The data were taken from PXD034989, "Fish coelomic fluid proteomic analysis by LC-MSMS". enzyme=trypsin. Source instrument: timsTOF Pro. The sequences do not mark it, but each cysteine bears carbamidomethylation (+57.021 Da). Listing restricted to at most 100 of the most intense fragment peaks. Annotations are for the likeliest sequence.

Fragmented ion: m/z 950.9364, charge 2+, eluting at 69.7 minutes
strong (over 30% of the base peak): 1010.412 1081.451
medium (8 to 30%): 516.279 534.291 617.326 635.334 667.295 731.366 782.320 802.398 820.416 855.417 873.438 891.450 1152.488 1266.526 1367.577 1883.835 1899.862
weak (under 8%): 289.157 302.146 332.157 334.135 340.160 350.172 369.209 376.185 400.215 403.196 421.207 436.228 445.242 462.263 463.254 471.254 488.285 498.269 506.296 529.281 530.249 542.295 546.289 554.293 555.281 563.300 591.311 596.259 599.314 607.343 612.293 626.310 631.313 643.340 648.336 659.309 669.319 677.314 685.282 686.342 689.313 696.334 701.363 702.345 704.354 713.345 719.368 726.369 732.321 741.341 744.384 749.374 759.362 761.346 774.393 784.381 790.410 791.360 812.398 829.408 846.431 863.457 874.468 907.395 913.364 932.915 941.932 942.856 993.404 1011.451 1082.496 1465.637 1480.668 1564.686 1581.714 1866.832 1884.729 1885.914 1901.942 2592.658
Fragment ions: 289.157 (y2); 436.228 (y3); 596.259 (y4); 667.295 (y5); 782.320 (y6); 913.364 (y7); 1010.412 (y8); 1081.451 (y9); 1152.488 (y10); 1266.526 (y11); 1367.577 (y12); 1480.668 (y13); 1581.714 (y14); 791.360 (y14 2+); 421.207 (b4); 534.291 (b5); 635.334 (b6); 749.374 (b7); 820.416 (b8); 891.450 (b9); 1465.637 (b14); 732.321 (y13-NH3 2+); 1564.686 (y14-NH3); 302.146 (b3-H2O); 403.196 (b4-H2O); 516.279 (b5-H2O); 617.326 (b6-H2O); 731.366 (b7-H2O); 802.398 (b8-H2O); 873.438 (b9-H2O); 506.296 (a5); 607.343 (a6); 863.457 (a9); 941.932 (precursor-H2O 2+); 332.157 (internal-TFT-H2O); 350.172 (internal-TFT); 400.215 (internal-LTNA); 463.254 (internal-TFTL)
Peptide call: ATFTLTNAAPMDACFNR [0.99]
Mods: only the fixed ones
Molecular formula: C81H125N23O26S2
Calculated monoisotopic mass: 1899.8608 Da
Mass error: -1.3 ppm
Matched intensity: 70%
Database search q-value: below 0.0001
Neutral mass: 1899.858 Da
Stretches of unproven order: A1-F3, N16-R17